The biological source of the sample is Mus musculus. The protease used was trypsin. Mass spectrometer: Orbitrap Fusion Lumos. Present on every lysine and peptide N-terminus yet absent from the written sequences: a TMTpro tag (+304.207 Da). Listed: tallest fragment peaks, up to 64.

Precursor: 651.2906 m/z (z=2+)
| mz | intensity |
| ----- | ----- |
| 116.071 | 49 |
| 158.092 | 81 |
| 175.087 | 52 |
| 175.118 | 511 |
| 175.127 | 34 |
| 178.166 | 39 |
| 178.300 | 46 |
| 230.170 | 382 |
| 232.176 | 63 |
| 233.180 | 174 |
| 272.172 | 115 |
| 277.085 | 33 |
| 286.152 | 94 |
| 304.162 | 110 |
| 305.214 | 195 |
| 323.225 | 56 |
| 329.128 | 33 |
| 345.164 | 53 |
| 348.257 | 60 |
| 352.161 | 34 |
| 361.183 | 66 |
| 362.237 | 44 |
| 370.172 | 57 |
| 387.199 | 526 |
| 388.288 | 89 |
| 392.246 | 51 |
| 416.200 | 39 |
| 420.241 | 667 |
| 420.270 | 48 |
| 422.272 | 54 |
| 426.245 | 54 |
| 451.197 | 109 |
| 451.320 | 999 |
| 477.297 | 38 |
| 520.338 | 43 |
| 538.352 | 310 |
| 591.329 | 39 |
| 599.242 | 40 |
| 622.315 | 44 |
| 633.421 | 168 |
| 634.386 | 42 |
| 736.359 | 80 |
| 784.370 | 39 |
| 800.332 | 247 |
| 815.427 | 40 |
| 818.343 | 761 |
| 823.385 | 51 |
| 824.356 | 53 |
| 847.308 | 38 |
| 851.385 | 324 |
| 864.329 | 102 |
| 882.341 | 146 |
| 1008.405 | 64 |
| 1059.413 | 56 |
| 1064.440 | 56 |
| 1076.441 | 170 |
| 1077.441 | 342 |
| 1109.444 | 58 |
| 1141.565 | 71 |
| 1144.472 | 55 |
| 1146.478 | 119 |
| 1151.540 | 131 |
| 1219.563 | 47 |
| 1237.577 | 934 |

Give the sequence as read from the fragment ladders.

From precursor m/z 651.2906 and charge 2+, the neutral mass comes to 1300.567 Da.

Starting from water plus a proton (19.018), the y series reads from the C-terminus:
y1 175.118: +156.100 = R
y2 304.162: +129.044 = E
y3 451.197: +147.035 = M(+15.99)
y? 882.341: +431.144 = a gap of unknown composition
From the last y ion up to MH+: 419.23 = D with the terminal +304.21

From the N-terminus, the b series, with one proton (1.007) as its origin:
b1 420.241: +419.234 = D with the terminal +304.21
b? 622.315: +202.074 = a mass that would fit A + M, or C + V, or D + S
b? 736.359: +114.044 = N
b? 851.385: +115.026 = D
From the last b ion up to MH+ less water: 432.18 = a gap of unknown composition

What the steps support is D<202.074>NDM[Oxidation]ER; they leave the rest open.

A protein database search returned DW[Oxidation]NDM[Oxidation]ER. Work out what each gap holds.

The gap of 202.074 is W[Oxidation], calculated 202.074.
Total: 1300.568 Da calculated, 1300.567 Da from the precursor.

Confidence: 0.90
Matched peaks:
y1-NH3	158.092
y1	175.118
y2-H2O	286.152
y2	304.162
whole tag	305.214
y3-CH4SO	387.199
a1	392.246
b1	420.241
y3	451.197
b2	622.315
b3	736.359
y6-CH4SO	818.343
b4	851.385
y6-H2O	864.329
y6	882.341
b6-H2O	1109.444